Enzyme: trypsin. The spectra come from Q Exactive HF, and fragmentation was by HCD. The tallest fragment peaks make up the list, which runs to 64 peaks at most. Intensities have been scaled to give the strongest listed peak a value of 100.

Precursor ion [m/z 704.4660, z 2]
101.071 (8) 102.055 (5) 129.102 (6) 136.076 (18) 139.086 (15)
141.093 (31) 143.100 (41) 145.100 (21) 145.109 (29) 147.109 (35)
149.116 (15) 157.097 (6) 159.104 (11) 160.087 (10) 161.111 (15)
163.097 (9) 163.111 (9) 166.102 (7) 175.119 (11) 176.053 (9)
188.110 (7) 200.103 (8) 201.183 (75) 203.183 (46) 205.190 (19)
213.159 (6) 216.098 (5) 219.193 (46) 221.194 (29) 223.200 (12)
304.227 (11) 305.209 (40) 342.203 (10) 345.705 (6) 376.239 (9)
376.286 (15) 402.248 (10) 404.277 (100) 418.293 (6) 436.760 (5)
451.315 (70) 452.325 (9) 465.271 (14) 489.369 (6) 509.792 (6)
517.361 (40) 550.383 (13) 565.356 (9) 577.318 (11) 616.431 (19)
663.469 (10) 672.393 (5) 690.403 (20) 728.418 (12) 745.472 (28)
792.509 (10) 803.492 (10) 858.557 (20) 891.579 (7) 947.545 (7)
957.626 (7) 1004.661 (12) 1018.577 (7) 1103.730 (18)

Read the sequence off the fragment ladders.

A precursor at m/z 704.4660 with charge 2+ means a neutral mass of 1406.917 Da.

y series, read from the C-terminus, starting from water plus a proton (19.018):
y1 451.315: +432.297 = K(+304.21)
y2 550.383: +99.068 = V
y3 663.469: +113.086 = L/I
y4 792.509: +129.040 = E
y5 891.579: +99.070 = V
y6 1004.661: +113.082 = L/I
Beyond the last y ion, up to the whole peptide (MH+): 403.26 = V with the terminal +304.21

b series (read from the N-terminus; start 1.007, a proton):
b1 404.277: +403.270 = V with the terminal +304.21
b2 517.361: +113.084 = L/I
b3 616.431: +99.070 = V
b4 745.472: +129.041 = E
b5 858.557: +113.085 = L/I
b6 957.626: +99.069 = V
Last b ion to MH+ minus water: 432.29 = K(+304.21)

We match the spectrum to [iTRAQ8plex]-VLVELVK[iTRAQ8plex], calculated mass 1406.932 Da. The mass differences alone cannot distinguish L from I.

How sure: fairly high, 90%
Matched peaks: 451.315 is y1 | 550.383 is y2 | 663.469 is y3 | 792.509 is y4 | 891.579 is y5 | 1004.661 is y6 | 404.277 is b1 | 517.361 is b2 | 616.431 is b3 | 745.472 is b4 | 858.557 is b5 | 957.626 is b6 | 376.286 is a1 | 489.369 is a2 | 342.203 is LVE internal | 102.055 is immonium E | 305.209 is cleaved tag